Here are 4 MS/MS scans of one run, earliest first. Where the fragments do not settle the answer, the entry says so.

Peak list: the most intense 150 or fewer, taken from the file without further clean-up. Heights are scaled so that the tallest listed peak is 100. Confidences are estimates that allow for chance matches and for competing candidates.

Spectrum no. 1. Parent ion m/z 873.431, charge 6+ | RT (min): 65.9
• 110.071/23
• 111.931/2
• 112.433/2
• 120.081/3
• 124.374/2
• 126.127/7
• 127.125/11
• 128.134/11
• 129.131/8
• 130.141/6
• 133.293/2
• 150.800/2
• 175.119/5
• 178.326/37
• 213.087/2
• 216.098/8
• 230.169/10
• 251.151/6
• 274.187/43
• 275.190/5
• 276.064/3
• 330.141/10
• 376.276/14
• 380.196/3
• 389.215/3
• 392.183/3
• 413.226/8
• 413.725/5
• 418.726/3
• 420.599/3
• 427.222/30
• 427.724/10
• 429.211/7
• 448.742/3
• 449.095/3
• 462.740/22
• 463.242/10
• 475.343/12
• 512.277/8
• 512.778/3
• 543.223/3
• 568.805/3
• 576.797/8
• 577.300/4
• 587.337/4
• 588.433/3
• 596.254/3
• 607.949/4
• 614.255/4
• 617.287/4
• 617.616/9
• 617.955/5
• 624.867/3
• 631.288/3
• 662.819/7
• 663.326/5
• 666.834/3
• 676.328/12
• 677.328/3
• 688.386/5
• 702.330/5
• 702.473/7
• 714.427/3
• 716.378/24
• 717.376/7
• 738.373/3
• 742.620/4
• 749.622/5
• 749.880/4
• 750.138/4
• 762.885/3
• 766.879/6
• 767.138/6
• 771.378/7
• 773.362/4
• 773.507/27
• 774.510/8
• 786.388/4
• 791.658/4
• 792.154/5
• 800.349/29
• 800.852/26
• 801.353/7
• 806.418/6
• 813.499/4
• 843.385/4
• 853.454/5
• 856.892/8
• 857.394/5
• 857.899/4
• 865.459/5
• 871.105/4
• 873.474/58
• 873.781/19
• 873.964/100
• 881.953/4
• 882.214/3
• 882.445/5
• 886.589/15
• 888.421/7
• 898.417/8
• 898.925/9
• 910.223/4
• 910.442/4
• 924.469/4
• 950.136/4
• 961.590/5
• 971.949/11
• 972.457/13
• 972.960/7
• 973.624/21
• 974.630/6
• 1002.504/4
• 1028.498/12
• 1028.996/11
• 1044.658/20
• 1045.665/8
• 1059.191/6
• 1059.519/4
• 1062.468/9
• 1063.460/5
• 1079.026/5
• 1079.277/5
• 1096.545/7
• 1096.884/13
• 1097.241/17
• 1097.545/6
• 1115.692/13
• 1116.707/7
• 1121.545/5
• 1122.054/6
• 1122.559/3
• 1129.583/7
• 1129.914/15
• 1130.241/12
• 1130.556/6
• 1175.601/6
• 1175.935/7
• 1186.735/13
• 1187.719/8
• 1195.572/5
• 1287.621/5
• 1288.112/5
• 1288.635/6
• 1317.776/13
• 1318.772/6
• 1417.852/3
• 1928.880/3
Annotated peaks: 175.119 y1 | 274.187 y2 | 389.215 y3 | 676.328 y6 | 1062.468 y10 | 898.417 y14^2+ | 971.949 y15^2+ | 1028.498 y16^2+ | 1121.545 y18^2+ | 1287.621 y21^2+ | 1096.545 y25^3+ | 1129.583 y26^3+ | 587.337 b3 | 716.378 b4 | 427.222 b5^2+ | 924.469 b6 | 462.740 b6^2+ | 512.277 b7^2+ | 576.797 b8^2+ | 662.819 b10^2+ | 800.349 b12^2+ | 856.892 b13^2+ | 617.287 b14^3+ | 688.386 a4 | 110.071 immonium H | 120.081 immonium F | 230.169 cleaved tag | 126.127 tag reporter | 127.125 tag reporter | 128.134 tag reporter | 129.131 tag reporter | 130.141 tag reporter | 275.190 y2 13C | 427.724 b5^2+ 13C | 463.242 b6^2+ 13C | 512.778 b7^2+ 13C | 577.300 b8^2+ 13C | 663.326 b10^2+ 13C | 677.328 y6 13C | 717.376 b4 13C | 800.852 b12^2+ 13C | 801.353 b12^2+ 13C2 | 857.394 b13^2+ 13C | 857.899 b13^2+ 13C2 | 898.925 y14^2+ 13C | 972.457 y15^2+ 13C | 972.960 y15^2+ 13C2 | 1028.996 y16^2+ 13C | 1096.884 y25^3+ 13C | 1122.054 y18^2+ 13C | 1122.559 y18^2+ 13C2 | 1129.914 y26^3+ 13C | 1130.241 y26^3+ 13C2 | 1288.112 y21^2+ 13C
Sequence: [TMT6plex]-QQTQ[Deamidated]HAVEGDC[Carbamidomethyl]DIHVLK[TMT6plex]QDGQFSVLFTK[TMT6plex]C[Carbamidomethyl]DSSPDSAEDVR 60%; else [TMT6plex]-Q[Deamidated]QTQHAVEGDC[Carbamidomethyl]DIHVLK[TMT6plex]QDGQFSVLFTK[TMT6plex]C[Carbamidomethyl]DSSPDSAEDVR 35%
Too few site-determining ions to place the modification firmly.

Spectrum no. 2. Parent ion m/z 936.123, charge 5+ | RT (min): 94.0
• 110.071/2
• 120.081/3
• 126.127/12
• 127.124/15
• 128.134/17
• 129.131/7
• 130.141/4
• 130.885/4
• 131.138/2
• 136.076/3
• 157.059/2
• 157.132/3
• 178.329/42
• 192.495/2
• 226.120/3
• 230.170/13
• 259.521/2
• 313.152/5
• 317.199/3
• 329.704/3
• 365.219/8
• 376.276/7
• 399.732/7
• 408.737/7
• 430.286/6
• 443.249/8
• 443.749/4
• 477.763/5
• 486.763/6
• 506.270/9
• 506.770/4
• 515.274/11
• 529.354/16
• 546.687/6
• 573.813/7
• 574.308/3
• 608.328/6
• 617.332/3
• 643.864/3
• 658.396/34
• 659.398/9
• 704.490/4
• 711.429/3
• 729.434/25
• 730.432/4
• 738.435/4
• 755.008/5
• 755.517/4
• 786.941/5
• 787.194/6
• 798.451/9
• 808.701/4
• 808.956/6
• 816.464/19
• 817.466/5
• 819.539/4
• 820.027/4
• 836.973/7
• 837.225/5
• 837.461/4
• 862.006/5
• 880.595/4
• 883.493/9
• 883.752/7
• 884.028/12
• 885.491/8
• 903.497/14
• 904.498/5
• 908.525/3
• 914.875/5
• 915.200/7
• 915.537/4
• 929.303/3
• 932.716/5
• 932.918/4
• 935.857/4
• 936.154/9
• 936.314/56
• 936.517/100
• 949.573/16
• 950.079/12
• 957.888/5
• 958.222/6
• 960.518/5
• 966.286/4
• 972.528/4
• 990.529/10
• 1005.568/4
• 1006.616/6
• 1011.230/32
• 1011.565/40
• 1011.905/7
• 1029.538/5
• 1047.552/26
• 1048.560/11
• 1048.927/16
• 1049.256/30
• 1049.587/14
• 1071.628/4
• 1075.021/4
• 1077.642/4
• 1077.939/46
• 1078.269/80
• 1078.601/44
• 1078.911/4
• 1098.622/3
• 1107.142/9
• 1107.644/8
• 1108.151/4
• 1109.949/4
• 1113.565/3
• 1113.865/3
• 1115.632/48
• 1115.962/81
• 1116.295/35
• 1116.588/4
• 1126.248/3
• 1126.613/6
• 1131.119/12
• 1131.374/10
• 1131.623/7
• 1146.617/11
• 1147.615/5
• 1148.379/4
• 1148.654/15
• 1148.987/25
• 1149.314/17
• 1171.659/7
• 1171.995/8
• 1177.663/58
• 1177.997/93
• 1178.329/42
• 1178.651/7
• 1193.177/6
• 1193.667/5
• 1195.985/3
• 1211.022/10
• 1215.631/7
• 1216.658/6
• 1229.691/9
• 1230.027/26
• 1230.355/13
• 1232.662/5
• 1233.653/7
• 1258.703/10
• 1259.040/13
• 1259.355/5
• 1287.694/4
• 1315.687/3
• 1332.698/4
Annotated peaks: 529.354 y4 | 658.396 y5 | 329.704 y5^2+ | 643.864 y11^2+ | 1332.698 b9 | 1029.538 b16^2+ | 1315.687 b9-17 | 110.071 immonium H | 120.081 immonium F | 136.076 immonium Y | 126.127 tag reporter | 127.124 tag reporter | 128.134 tag reporter | 129.131 tag reporter | 130.141 tag reporter | 131.138 tag reporter | 659.398 y5 13C
Sequence: [TMT6plex]-ETSDYHRTLTPTLEALLHFLLRPLQTLSLGLEEELLQR isolated at M+1 60%

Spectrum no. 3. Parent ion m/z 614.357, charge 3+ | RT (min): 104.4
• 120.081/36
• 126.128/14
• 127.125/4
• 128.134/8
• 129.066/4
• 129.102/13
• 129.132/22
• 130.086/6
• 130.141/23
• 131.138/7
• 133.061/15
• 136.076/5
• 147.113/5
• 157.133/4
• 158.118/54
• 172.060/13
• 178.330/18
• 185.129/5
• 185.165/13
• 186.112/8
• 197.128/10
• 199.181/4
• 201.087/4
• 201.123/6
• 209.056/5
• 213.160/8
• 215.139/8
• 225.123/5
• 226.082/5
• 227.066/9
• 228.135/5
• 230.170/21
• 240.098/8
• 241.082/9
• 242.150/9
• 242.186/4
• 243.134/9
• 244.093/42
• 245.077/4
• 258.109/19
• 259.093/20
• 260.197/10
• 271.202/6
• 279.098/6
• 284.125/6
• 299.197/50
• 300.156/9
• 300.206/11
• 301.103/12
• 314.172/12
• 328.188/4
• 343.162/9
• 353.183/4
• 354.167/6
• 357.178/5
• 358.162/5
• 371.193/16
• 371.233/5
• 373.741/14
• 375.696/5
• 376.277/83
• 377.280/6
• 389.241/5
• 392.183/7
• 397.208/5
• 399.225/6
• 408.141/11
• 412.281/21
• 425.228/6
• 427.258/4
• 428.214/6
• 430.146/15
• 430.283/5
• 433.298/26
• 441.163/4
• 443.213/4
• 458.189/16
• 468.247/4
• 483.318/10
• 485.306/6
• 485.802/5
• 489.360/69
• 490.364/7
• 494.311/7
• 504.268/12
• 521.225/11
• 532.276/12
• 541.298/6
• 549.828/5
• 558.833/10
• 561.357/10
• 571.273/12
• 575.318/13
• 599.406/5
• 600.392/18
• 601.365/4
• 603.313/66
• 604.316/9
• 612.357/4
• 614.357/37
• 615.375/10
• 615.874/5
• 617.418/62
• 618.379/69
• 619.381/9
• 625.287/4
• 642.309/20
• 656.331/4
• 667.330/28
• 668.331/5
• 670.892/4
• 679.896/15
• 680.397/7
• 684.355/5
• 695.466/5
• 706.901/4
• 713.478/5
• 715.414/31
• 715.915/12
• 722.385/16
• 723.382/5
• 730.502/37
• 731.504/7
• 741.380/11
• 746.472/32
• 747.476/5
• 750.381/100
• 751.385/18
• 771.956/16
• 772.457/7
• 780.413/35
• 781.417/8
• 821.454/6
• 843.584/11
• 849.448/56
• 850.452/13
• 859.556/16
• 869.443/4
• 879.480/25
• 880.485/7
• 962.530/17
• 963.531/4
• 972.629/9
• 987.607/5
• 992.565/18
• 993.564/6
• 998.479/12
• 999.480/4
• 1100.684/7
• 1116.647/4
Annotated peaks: 376.277 y1 | 489.360 y2 | 617.418 y3 | 730.502 y4 | 843.584 y5 | 972.629 y6 | 1100.684 y7 | 244.093 b2 | 343.162 b3 | 458.189 b4 | 571.273 b5 | 642.309 b6 | 741.380 b7 | 869.443 b8 | 998.479 b9 | 599.406 y3-18 | 713.478 y4-17 | 226.082 b2-18 | 227.066 b2-17 | 441.163 b4-17 | 625.287 b6-17 | 614.357 prec^3+ | 300.156 internal DIA | 328.188 internal VDI | 353.183 internal QEL-18 | 357.178 internal VQE | 371.193 internal QEL | 399.225 internal VDIA | 428.214 internal AVQE | 230.170 cleaved tag | 126.128 tag reporter | 127.125 tag reporter | 128.134 tag reporter | 129.132 tag reporter | 130.141 tag reporter | 131.138 tag reporter | 377.280 y1 13C | 490.364 y2 13C | 731.504 y4 13C | 999.480 b9 13C
Sequence: DQVDIAVQELLQLK[TMT6plex] 99%

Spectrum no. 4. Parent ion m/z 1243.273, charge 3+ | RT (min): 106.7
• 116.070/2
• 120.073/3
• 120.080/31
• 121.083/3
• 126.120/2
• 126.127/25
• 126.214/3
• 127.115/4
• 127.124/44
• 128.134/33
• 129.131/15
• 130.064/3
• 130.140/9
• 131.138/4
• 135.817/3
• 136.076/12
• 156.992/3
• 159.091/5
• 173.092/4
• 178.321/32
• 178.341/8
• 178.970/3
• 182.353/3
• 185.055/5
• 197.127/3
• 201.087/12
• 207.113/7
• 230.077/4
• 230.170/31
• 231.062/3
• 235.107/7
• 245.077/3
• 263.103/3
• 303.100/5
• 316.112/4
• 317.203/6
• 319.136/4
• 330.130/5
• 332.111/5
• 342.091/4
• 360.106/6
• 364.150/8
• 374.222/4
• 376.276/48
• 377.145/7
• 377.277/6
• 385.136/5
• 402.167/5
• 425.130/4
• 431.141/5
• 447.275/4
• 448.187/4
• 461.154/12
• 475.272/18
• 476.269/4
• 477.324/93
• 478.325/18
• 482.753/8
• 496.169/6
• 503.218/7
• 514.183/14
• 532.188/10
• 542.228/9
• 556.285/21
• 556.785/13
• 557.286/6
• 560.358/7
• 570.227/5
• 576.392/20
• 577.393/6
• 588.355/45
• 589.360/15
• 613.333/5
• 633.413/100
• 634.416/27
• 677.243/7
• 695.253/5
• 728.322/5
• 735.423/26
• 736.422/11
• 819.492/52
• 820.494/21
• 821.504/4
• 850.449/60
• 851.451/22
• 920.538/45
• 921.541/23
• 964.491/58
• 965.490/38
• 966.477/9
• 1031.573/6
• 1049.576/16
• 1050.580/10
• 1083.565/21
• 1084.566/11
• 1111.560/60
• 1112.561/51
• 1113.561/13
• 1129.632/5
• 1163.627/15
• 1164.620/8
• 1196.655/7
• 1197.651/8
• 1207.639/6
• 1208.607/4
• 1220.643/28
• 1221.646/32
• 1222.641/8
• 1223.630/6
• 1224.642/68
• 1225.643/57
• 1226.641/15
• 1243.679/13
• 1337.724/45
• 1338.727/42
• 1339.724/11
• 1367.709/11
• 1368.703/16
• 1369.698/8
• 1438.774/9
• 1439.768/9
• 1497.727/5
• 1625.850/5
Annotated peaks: 376.276 y1 | 477.324 y2 | 576.392 y3 | 633.413 y4 | 819.492 y5 | 920.538 y6 | 1049.576 y7 | 1163.627 y8 | 1220.643 y9 | 1367.709 y10 | 317.203 b1 | 374.222 b2 | 475.272 b3 | 588.355 b4 | 735.423 b5 | 850.449 b6 | 964.491 b7 | 1111.560 b8 | 1224.642 b9 | 1337.724 b10 | 1438.774 b11 | 1031.573 y7-18 | 447.275 a3 | 560.358 a4 | 1083.565 a8 | 1196.655 a9 | 173.092 internal EA-28 | 201.087 internal EA | 207.113 internal AY-28 | 230.077 internal DN | 231.062 internal N[Deamidated]D | 235.107 internal AY | 245.077 internal DE | 263.103 internal FD | 316.112 internal DEA | 330.130 internal AEE | 332.111 internal TN[Deamidated]D | 342.091 internal N[Deamidated]DE-18 | 360.106 internal N[Deamidated]DE | 364.150 internal EAY | 377.145 internal FDN | 431.141 internal N[Deamidated]DEA | 461.154 internal TN[Deamidated]DE | 120.080 immonium F | 136.076 immonium Y | 159.091 immonium W | 230.170 cleaved tag | 126.120 tag reporter | 126.127 tag reporter | 127.124 tag reporter | 128.134 tag reporter | 129.131 tag reporter | 130.140 tag reporter | 131.138 tag reporter | 121.083 immonium F 13C | 377.277 y1 13C | 478.325 y2 13C | 577.393 y3 13C | 589.360 b4 13C | 634.416 y4 13C | 736.422 b5 13C | 820.494 y5 13C | 821.504 y5 13C2 | 851.451 b6 13C | 921.541 y6 13C | 965.490 b7 13C | 1050.580 y7 13C | 1084.566 a8 13C | 1112.561 b8 13C | 1113.561 b8 13C2 | 1164.620 y8 13C | 1197.651 a9 13C | 1221.646 y9 13C | 1222.641 y9 13C2 | 1225.643 b9 13C | 1226.641 b9 13C2 | 1338.727 b10 13C | 1339.724 b10 13C2 | 1368.703 y10 13C | 1369.698 y10 13C2 | 1439.768 b11 13C
Sequence: [TMT6plex]-SGTIFDNFLITN[Deamidated]DEAYAEEFGNETWGVTK[TMT6plex] 50%; else [TMT6plex]-SGTIFDNFLITNDEAYAEEFGN[Deamidated]ETWGVTK[TMT6plex] 10%
Too few site-determining ions to place the modification firmly.

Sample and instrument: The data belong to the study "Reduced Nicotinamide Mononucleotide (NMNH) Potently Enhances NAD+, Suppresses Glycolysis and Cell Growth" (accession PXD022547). The sample material stems from Homo sapiens. Experimental condition: material: cultured cells. The digest was prepared with trypsin. Setup: Orbitrap Fusion Lumos, HCD.